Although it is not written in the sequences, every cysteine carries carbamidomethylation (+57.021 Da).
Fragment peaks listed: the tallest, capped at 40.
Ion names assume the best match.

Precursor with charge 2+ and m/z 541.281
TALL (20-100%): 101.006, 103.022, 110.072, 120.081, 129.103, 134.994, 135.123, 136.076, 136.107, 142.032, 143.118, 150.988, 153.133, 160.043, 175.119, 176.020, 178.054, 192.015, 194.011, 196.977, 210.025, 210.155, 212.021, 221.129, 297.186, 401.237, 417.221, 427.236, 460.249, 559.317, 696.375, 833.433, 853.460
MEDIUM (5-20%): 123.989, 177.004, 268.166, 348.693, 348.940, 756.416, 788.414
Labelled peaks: 110.072 imm(H), 120.081 imm(F), 135.123 y1-H2O, 136.076 imm(Y), 136.107 y1-NH3, 153.133 y1, 210.155 y2, 221.129 a2, 297.186 y3, 348.693 y6^2+, 417.221 y7^2+, 460.249 y4, 559.317 y5, 696.375 y6, 833.433 y7
Candidate: TFHHVYSGK(+6)
Chance of being right: 0.99
Chemical formula: C44[13C]6H70N14O13 | Explained intensity: 38% | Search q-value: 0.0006 | Organism: Mus musculus | Precursor neutral mass: 1080.547 Da | Residues whose order the peaks leave open: T1-F2

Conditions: The sample was obtained from Mus musculus. Conditions of this sample: material: embryonic stem cells; silac mix: Tet1 FLAG IP (light) vs empty vector IP (heavy). The peptides come from proteins digested with trypsin. Fragmentation by HCD; spectra measured on LTQ Orbitrap Velos.